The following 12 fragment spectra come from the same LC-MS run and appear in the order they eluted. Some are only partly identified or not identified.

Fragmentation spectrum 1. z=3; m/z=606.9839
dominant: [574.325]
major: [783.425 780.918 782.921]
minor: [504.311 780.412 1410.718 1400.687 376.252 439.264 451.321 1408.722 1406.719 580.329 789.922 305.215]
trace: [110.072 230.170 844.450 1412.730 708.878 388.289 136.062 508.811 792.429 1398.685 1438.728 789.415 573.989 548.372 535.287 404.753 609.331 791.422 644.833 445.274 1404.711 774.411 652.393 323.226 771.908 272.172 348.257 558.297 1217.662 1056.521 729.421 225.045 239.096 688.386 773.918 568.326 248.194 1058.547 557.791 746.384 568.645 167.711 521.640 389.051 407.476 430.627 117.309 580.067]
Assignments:
m/z 451.321: y1 +K(tmtpro)
m/z 652.393: y4 +GGS
m/z 404.753: y5²⁺ +R
m/z 376.252: b1 +(tmtpro)-A
m/z 504.311: b2 +Q
m/z 729.421: b4 +PQ
m/z 844.450: b5 +D
m/z 439.264: y6-H3PO4²⁺
m/z 1217.662: y9-H3PO4
m/z 609.331: y9-H3PO4²⁺
m/z 535.287: b7-H3PO4²⁺
m/z 348.257: a1
m/z 574.325: parent-H3PO4³⁺
m/z 305.215: intact tag
Interpretation: (tmtpro)-AQPQDS(ph)RGGSK(tmtpro)
Confidence in the match: secure, 99%
Formula: C60[13C]14H126N19[15N]4O27P
Error: +0.9 ppm
Explained intensity: 35%
Precursor neutral mass: 1817.930 Da

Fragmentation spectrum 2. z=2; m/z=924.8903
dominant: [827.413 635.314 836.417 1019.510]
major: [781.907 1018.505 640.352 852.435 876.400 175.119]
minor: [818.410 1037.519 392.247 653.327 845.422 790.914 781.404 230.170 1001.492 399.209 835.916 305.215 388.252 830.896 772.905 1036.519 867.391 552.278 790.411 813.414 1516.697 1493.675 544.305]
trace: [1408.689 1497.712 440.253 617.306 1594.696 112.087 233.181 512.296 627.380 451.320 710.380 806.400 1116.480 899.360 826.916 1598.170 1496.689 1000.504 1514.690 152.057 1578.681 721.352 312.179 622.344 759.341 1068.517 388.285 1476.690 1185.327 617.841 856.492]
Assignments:
m/z 175.119: y1 +R
m/z 312.179: y2 +H
m/z 399.209: y3 +S
m/z 512.296: y4 +I
m/z 640.352: y5 +Q
m/z 852.435: y7 +PD
m/z 1116.480: y9 +PS(ph)
m/z 392.247: b1 +(tmtpro)-S
m/z 552.278: b2 +C(cam)
m/z 622.344: y5-H2O
m/z 1018.505: y9-H3PO4
m/z 635.314: b3-H3PO4
m/z 899.360: b5-H3PO4
m/z 112.087: immonium R-NH3
m/z 305.215: intact tag
Interpretation: (tmtpro)-SC(cam)T(ph)PS(ph)PDQISHR
Confidence in the match: secure, 99%
Formula: C63[13C]7H116N20[15N]2O30P2S
Error: +3.3 ppm
Explained intensity: 31%
Precursor neutral mass: 1847.766 Da

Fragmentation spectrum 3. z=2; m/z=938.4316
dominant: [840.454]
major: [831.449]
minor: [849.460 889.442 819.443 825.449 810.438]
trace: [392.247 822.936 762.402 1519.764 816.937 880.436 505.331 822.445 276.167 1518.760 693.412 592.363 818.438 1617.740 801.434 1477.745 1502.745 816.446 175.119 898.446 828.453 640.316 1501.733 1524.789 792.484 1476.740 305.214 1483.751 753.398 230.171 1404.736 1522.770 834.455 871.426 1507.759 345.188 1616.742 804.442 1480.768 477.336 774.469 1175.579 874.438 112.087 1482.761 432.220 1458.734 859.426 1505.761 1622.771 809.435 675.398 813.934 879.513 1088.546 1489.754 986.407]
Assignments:
m/z 175.119: y1 +R
m/z 276.167: y2 +T
m/z 392.247: b1 +(tmtpro)-S
m/z 505.331: b2 +I
m/z 592.363: b3 +S
m/z 693.412: b4 +T
m/z 792.484: b5 +V
m/z 879.513: b6 +S
m/z 345.188: y3-H3PO4
m/z 432.220: y4-H3PO4
m/z 986.407: y9-H3PO4
m/z 675.398: b4-H2O
m/z 774.469: b5-H2O
m/z 477.336: a2
m/z 889.442: parent-H3PO4²⁺
m/z 112.087: immonium R-NH3
m/z 305.214: intact tag
Interpretation: (tmtpro)-SISTVSS(ph)GSRSS(ph)TR
Confidence in the match: uncertain, 50%
Lower-ranked matches: (tmtpro)-SISTVSSGS(ph)RSS(ph)TR (outside chance, 25%); (tmtpro)-SISTVSS(ph)GSRS(ph)STR (outside chance, 10%); (tmtpro)-SISTVS(ph)SGSRSS(ph)TR (outside chance, 5%)
These differ only in where the modification sits.
Precursor neutral mass: 1874.849 Da

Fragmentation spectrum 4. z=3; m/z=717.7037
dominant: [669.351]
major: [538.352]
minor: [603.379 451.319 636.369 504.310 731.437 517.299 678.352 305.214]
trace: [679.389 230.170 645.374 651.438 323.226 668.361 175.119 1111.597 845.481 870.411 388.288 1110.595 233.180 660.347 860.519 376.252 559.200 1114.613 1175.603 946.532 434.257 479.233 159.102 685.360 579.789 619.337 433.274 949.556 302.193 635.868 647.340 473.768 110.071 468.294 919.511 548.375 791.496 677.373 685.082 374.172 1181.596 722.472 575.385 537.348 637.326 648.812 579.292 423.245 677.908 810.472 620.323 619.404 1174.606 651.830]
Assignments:
m/z 451.319: y1 +K(tmtpro)
m/z 538.352: y2 +S
m/z 651.438: y3 +L
m/z 722.472: y4 +A
m/z 376.252: b1 +(tmtpro)-A
m/z 433.274: b2 +G
m/z 504.310: b3 +A
m/z 603.379: b4 +V
m/z 731.437: b5 +Q
m/z 845.481: b6 +N
m/z 946.532: b7 +T
m/z 1175.603: b9 +ND
m/z 791.496: y5-H3PO4
m/z 575.385: a4
m/z 305.214: intact tag
Interpretation: (tmtpro)-AGAVQNTNDSS(ph)ALSK(tmtpro)
Confidence in the match: uncertain, 60%
Lower-ranked matches: (tmtpro)-AGAVQNTNDS(ph)SALSK(tmtpro) (outside chance, 35%)
These differ only in where the modification sits.
Precursor neutral mass: 2150.089 Da

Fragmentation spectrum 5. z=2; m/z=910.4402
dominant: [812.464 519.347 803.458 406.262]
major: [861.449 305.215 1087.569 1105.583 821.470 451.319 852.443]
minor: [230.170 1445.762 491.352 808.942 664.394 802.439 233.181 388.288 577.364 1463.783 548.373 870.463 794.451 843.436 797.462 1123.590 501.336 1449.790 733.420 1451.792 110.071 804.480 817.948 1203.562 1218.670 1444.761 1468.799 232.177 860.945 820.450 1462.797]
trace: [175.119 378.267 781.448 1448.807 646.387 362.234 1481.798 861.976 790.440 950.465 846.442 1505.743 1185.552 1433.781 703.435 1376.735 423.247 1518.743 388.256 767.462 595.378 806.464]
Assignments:
m/z 451.319: y1 +K(tmtpro)
m/z 595.378: y3 +GS
m/z 406.262: b1 +(tmtpro)-T
m/z 519.347: b2 +L
m/z 703.435: b4 +PS
m/z 804.480: b5 +T
m/z 577.364: y3-H2O
m/z 664.394: y4-H3PO4
m/z 1203.562: y9-H3PO4
m/z 501.336: b2-H2O
m/z 378.267: a1
m/z 491.352: a2
m/z 861.449: parent-H3PO4²⁺
m/z 305.215: intact tag
Interpretation: (tmtpro)-TLPSTSS(ph)S(ph)GSK(tmtpro)
Confidence in the match: uncertain, 40%
Lower-ranked matches: (tmtpro)-TLPSTS(ph)SS(ph)GSK(tmtpro) (outside chance, 25%); (tmtpro)-TLPSTSS(ph)SGS(ph)K(tmtpro) (outside chance, 15%); (tmtpro)-TLPSTS(ph)SSGS(ph)K(tmtpro) (outside chance, 15%)
These differ only in where the modification sits.
Precursor neutral mass: 1818.866 Da

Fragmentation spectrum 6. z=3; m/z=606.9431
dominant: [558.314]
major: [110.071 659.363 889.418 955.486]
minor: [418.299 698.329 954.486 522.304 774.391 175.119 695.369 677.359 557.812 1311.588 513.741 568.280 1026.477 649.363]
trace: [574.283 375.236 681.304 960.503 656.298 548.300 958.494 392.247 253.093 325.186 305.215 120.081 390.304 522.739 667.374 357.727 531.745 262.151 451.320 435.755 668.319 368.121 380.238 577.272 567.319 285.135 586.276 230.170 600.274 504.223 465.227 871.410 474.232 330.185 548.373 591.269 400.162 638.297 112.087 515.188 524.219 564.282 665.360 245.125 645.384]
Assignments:
m/z 175.119: y1 +R
m/z 262.151: y2 +S
m/z 375.236: y3 +L
m/z 522.304: y4 +F
m/z 659.363: y5 +H
m/z 330.185: y5²⁺
m/z 774.391: y6 +D
m/z 889.418: y7 +D
m/z 1026.477: y8 +H
m/z 513.741: y8²⁺
m/z 392.247: b1 +(tmtpro)-S
m/z 245.125: y2-NH3
m/z 871.410: y7-H2O
m/z 548.300: b3-H3PO4
m/z 695.369: b4-H3PO4
m/z 474.232: b6-H3PO4²⁺
m/z 531.745: b7-H3PO4²⁺
m/z 600.274: b8-H3PO4²⁺
m/z 574.283: parent-H3PO4³⁺
m/z 253.093: internal HD
m/z 285.135: internal FH
m/z 368.121: internal HDD
m/z 400.162: internal FHD
m/z 515.188: internal FHDD
m/z 110.071: immonium H
m/z 112.087: immonium R-NH3
m/z 120.081: immonium F
m/z 305.215: intact tag
Interpretation: (tmtpro)-SS(ph)SFHDDHFLSR
Confidence in the match: uncertain, 50%
Lower-ranked matches: (tmtpro)-SSS(ph)FHDDHFLSR (uncertain, 45%)
These differ only in where the modification sits.
Precursor neutral mass: 1817.807 Da

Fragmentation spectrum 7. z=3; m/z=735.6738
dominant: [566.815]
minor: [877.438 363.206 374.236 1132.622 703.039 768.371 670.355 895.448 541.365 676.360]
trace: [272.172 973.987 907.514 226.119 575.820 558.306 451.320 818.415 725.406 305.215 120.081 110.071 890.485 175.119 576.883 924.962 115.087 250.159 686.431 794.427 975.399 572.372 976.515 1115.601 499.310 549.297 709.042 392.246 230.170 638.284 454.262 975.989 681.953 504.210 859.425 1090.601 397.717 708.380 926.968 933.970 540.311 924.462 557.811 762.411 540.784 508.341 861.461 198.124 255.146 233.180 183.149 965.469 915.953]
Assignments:
m/z 175.119: y1 +R
m/z 272.172: y2 +P
m/z 499.310: y4 +AR
m/z 250.159: y4²⁺
m/z 725.406: y6 +PE
m/z 363.206: y6²⁺
m/z 255.146: y2-NH3
m/z 708.380: y6-NH3
m/z 794.427: y7-H3PO4
m/z 397.717: y7-H3PO4²⁺
m/z 907.514: y8-H3PO4
m/z 454.262: y8-H3PO4²⁺
m/z 1132.622: y10-H3PO4
m/z 566.815: y10-H3PO4²⁺
m/z 818.415: y15-H3PO4²⁺
m/z 638.284: b3-H2O
m/z 762.411: b5-H3PO4
m/z 877.438: b6-H3PO4
m/z 198.124: internal PQ-CO
m/z 226.119: internal PQ
m/z 504.210: internal PSFGD
m/z 120.081: immonium F
m/z 305.215: intact tag
Interpretation: (tmtpro)-S(ph)PSFGDPQLS(ph)PEARPR
Confidence in the match: probable, 90%
Lower-ranked matches: (tmtpro)-SPS(ph)FGDPQLS(ph)PEARPR (outside chance, 10%)
These differ only in where the modification sits.
Formula: C83[13C]7H144N24[15N]2O34P2
Error: +0.3 ppm
Explained intensity: 52%
Precursor neutral mass: 2204.000 Da

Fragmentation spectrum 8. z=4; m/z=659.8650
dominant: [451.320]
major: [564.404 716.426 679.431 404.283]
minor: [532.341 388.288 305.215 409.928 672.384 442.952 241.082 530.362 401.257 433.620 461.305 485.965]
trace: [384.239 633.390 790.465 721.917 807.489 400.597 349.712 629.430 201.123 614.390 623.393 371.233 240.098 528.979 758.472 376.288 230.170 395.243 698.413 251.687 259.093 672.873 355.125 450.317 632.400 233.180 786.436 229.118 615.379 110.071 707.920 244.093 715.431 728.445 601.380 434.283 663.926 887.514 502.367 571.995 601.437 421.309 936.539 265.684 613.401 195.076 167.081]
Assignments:
m/z 451.320: y1 +K(tmtpro)
m/z 564.404: y2 +L
m/z 679.431: y3 +D
m/z 807.489: y4 +Q
m/z 936.539: y5 +E
m/z 404.283: b1 +(tmtpro)-V
m/z 532.341: b2 +Q
m/z 633.390: b3 +T
m/z 672.384: b6²⁺ +T(ph)PK(tmtpro)
m/z 721.917: b7²⁺ +V
m/z 786.436: b8²⁺ +E
m/z 790.465: y4-NH3
m/z 395.243: y4-H2O²⁺
m/z 615.379: b3-H2O
m/z 716.426: b4-H3PO4
m/z 623.393: b6-H3PO4²⁺
m/z 376.288: a1
m/z 201.123: internal VE-CO
m/z 229.118: internal VE
m/z 241.082: internal EE-H2O
m/z 244.093: internal QD
m/z 259.093: internal EE
m/z 502.367: internal PK(tmtpro)-CO
m/z 530.362: internal PK(tmtpro)
m/z 629.430: internal PK(tmtpro)V
m/z 758.472: internal PK(tmtpro)VE
m/z 887.514: internal PK(tmtpro)VEE
m/z 305.215: intact tag
Interpretation: (tmtpro)-VQTT(ph)PK(tmtpro)VEEEQDLK(tmtpro)
Confidence in the match: probable, 95%
Formula: C94[13C]21H194N21[15N]6O39P
Error: +0.7 ppm
Explained intensity: 64%
Precursor neutral mass: 2635.431 Da

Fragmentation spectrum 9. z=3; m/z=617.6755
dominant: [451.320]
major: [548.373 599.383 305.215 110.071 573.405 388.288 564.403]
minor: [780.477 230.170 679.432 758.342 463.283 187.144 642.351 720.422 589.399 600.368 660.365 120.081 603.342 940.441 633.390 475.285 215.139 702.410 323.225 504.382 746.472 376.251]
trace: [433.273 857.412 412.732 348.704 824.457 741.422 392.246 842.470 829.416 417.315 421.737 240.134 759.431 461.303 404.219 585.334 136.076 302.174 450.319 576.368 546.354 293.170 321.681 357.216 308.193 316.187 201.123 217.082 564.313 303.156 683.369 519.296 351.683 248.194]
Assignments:
m/z 451.320: y1 +K(tmtpro)
m/z 564.403: y2 +L
m/z 679.432: y3 +D
m/z 780.477: y4 +T
m/z 392.246: b1 +(tmtpro)-S
m/z 758.342: b4 +T(ph)QG
m/z 857.412: b5 +V
m/z 475.285: b2-H3PO4
m/z 603.342: b3-H3PO4
m/z 660.365: b4-H3PO4
m/z 759.431: b5-H3PO4
m/z 940.441: b6-H2O
m/z 829.416: a5
m/z 316.187: internal TLT
m/z 305.215: intact tag
Interpretation: (tmtpro)-ST(ph)QGVTLTDLK(tmtpro)
Confidence in the match: secure, 98%
Formula: C65[13C]14H138N15[15N]4O28P
Error: -0.0 ppm
Explained intensity: 35%
Precursor neutral mass: 1850.005 Da

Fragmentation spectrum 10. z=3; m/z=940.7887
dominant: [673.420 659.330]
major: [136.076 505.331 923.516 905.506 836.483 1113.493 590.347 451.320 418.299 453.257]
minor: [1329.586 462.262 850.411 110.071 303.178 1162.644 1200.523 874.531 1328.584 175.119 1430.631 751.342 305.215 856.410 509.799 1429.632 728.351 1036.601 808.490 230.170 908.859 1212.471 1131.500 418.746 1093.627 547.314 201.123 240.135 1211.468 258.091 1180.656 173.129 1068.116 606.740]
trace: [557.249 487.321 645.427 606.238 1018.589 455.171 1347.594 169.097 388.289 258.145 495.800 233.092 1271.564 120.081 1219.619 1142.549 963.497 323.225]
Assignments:
m/z 175.119: y1 +R
m/z 303.178: y2 +Q
m/z 659.330: y5 +PC(cam)V
m/z 1211.468: y9
m/z 606.238: y9²⁺
m/z 418.299: b1 +(tmtpro)-L
m/z 505.331: b2 +S
m/z 673.420: b4 +PA
m/z 836.483: b5 +Y
m/z 923.516: b6 +S
m/z 1036.601: b7 +L
m/z 1093.627: b8 +G
m/z 1180.656: b9 +S
m/z 728.351: y6-H3PO4
m/z 856.410: y7-H3PO4
m/z 1113.493: y9-H3PO4
m/z 557.249: y9-H3PO4²⁺
m/z 1200.523: y10-H3PO4
m/z 1271.564: y11-H3PO4
m/z 1328.584: y12-H3PO4
m/z 1429.632: y13-H3PO4
m/z 487.321: b2-H2O
m/z 905.506: b6-H2O
m/z 1018.589: b7-H2O
m/z 1162.644: b9-H2O
m/z 645.427: a4
m/z 808.490: a5
m/z 169.097: internal PA
m/z 173.129: internal SL-CO
m/z 201.123: internal SL
m/z 240.135: internal SLG-H2O
m/z 258.091: internal PC(cam)
m/z 258.145: internal SLG
m/z 136.076: immonium Y
m/z 305.215: intact tag
m/z 606.740: y9²⁺ 13C
m/z 1212.471: y9 13C
m/z 1329.586: y12-H3PO4 13C
m/z 1430.631: y13-H3PO4 13C
Interpretation: (tmtpro)-LSPAYSLGSLTGASPC(cam)QS(ph)PC(cam)VQR
Confidence in the match: secure, 99%
Formula: C110[13C]7H192N31[15N]2O41PS2
Error: +4.8 ppm
Explained intensity: 72%
Precursor neutral mass: 2819.344 Da

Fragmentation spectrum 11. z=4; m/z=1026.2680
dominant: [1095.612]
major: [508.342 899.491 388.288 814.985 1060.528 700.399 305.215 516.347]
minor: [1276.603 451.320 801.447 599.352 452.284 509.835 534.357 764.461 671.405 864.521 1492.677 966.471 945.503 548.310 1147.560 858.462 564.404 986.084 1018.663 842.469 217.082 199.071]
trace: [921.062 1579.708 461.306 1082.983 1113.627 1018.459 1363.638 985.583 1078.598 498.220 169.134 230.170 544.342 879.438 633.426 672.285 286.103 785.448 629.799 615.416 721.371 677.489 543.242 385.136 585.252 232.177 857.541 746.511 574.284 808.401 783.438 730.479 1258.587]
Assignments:
m/z 451.320: y1 +K(tmtpro)
m/z 508.342: y2 +G
m/z 671.405: y3 +Y
m/z 785.448: y4 +N
m/z 842.469: y5 +G
m/z 899.491: y6 +G
m/z 1095.612: y8 +PV
m/z 548.310: y8²⁺
m/z 764.461: y9²⁺ +K(tmtpro)
m/z 814.985: y10²⁺ +T
m/z 864.521: y11²⁺ +V
m/z 921.062: y12²⁺ +L
m/z 985.583: y13²⁺ +E
m/z 452.284: b1 +(tmtpro)-F
m/z 599.352: b2 +F
m/z 700.399: b3 +T
m/z 801.447: b4 +T
m/z 858.462: b5 +G
m/z 945.503: b6 +S
m/z 1060.528: b7 +D
m/z 1147.560: b8 +S
m/z 1276.603: b9 +E
m/z 1363.638: b10 +S
m/z 1492.677: b11 +E
m/z 1579.708: b12 +S
m/z 783.438: b4-H2O
m/z 1258.587: b9-H2O
m/z 199.071: internal SE-H2O
m/z 217.082: internal SE
m/z 516.347: internal TK(tmtpro)-H2O
m/z 534.357: internal TK(tmtpro)
m/z 615.416: internal VTK(tmtpro)-H2O
m/z 633.426: internal VTK(tmtpro)
m/z 730.479: internal VTK(tmtpro)P
m/z 746.511: internal LVTK(tmtpro)
m/z 305.215: intact tag
m/z 986.084: y13²⁺ 13C
Interpretation: (tmtpro)-FFTTGSDSESESSLS(ph)GEELVTK(tmtpro)PVGGNYGK(tmtpro)
Confidence in the match: uncertain, 50%
Lower-ranked matches: (tmtpro)-FFTTGSDSESESS(ph)LSGEELVTK(tmtpro)PVGGNYGK(tmtpro) (uncertain, 40%); (tmtpro)-FFTTGSDSESES(ph)SLSGEELVTK(tmtpro)PVGGNYGK(tmtpro) (outside chance, 10%)
These differ only in where the modification sits.
Precursor neutral mass: 4101.043 Da

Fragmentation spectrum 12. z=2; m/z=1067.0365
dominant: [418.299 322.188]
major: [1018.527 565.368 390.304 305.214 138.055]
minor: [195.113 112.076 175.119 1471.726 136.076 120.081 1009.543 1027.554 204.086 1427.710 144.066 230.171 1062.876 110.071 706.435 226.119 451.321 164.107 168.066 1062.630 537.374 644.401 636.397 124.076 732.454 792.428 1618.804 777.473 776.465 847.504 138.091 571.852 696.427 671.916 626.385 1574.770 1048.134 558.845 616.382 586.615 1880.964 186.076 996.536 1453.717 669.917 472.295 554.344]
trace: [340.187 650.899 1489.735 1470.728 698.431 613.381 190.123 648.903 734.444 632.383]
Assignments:
m/z 175.119: y1 +R
m/z 322.188: y2 +F
m/z 792.428: y6
m/z 1018.527: y8 +PE
m/z 418.299: b1 +(tmtpro)-L
m/z 565.368: b2 +F
m/z 776.465: b4 +PN
m/z 847.504: b5 +A
m/z 1470.728: y13-H3PO4
m/z 390.304: a1
m/z 537.374: a2
m/z 340.187: internal PEL
m/z 120.081: immonium F
m/z 305.214: intact tag
m/z 777.473: b4 13C
Interpretation: (tmtpro)-LFPNATS(ph)PELLEDFR
Confidence in the match: probable, 90%
Lower-ranked matches: (tmtpro)-LFPNAT(ph)SPELLEDFR (outside chance, 5%)
These differ only in where the modification sits.
Formula: C88[13C]7H147N20[15N]2O31P
Error: +3.2 ppm
Explained intensity: 43%
Precursor neutral mass: 2132.058 Da

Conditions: The analysed material came from Homo sapiens. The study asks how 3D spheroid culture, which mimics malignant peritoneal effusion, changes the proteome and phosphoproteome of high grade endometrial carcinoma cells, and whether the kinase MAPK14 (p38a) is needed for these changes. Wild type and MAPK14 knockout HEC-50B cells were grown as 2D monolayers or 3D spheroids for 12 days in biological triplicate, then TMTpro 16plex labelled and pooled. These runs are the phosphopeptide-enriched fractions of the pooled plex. Experimental condition: strain: HEC-50B; material: cells; time: 12 days culture; extract: phosphopeptides (Fe-NTA enrichment); mixed conditions: wild type and MAPK14 knockout, 2D monolayer and 3D spheroid; fraction: 3. enzyme=trypsin. Acquisition details: instrument Orbitrap Exploris 480, fragmentation HCD.